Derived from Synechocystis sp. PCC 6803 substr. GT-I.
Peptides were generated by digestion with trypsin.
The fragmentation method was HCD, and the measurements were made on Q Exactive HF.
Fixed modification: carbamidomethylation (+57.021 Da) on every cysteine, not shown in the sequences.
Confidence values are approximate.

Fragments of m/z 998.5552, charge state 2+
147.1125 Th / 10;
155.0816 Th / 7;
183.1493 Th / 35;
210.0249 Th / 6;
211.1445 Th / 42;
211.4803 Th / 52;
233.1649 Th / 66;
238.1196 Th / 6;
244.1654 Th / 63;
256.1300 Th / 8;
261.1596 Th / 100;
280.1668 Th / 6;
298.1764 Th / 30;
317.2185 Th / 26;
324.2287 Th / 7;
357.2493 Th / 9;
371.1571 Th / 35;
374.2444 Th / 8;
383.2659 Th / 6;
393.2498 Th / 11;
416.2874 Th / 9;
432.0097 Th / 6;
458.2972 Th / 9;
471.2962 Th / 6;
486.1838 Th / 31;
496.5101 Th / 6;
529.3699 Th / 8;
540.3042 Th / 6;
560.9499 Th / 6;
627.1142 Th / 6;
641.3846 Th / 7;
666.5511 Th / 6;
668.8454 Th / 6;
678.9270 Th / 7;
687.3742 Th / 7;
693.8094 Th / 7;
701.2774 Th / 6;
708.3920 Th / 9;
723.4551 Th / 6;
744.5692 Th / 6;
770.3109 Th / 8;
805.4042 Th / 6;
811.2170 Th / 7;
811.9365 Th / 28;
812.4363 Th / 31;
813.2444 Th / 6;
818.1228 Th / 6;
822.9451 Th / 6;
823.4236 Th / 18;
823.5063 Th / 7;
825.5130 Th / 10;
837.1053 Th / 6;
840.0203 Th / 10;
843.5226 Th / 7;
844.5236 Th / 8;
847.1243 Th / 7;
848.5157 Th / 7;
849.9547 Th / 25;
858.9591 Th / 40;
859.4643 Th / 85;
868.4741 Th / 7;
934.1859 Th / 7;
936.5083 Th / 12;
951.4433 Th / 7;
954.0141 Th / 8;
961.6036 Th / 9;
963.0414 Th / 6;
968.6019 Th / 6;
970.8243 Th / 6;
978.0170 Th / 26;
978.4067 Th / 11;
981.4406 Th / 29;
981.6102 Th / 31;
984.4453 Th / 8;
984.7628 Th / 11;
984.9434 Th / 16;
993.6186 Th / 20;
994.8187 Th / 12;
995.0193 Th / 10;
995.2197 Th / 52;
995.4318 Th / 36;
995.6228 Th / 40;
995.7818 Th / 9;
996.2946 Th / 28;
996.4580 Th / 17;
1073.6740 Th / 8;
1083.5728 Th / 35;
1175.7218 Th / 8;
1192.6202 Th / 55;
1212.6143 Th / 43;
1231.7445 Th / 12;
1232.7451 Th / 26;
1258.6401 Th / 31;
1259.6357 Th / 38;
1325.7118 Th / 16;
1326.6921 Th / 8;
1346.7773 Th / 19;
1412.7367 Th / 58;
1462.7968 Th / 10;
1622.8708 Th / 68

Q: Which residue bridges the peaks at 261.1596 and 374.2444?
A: With a residue mass of 113.0841, leucine or isoleucine (L/I) matches the gap of 113.0848.

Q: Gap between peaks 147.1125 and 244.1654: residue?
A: For a gap of 97.0529, the match is proline (P), with residue mass 97.0528.

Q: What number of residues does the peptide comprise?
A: 17 residues long.

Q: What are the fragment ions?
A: y1 (147.1125), a2 (233.1649), y2 (244.1654), b2 (261.1596), int PLS-H2O (280.1668), int PLS (298.1764), int LPL (324.2287), y3 (357.2493), b3 (374.2444), y4 (458.2972), b4 (471.2962), int PLSLE (540.3042), int PLSLEF (687.3742), y6 (708.3920), y7-H2O (805.4042), y14 2+ (811.9365), y14 2+ isotope (812.4363), y7 (823.4236), y15 2+ (868.4741), y8 (936.5083), y9 (1083.5728), y10 (1212.6143), y12 (1412.7367), y14 (1622.8708)

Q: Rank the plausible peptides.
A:
#1 LFLPLSLEFLDSYTLPK: very strong

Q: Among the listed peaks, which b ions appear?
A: b2, b3 and b4.

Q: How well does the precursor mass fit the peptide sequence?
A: Calculation gives m/z 998.5557, hence an error of -0.5 ppm.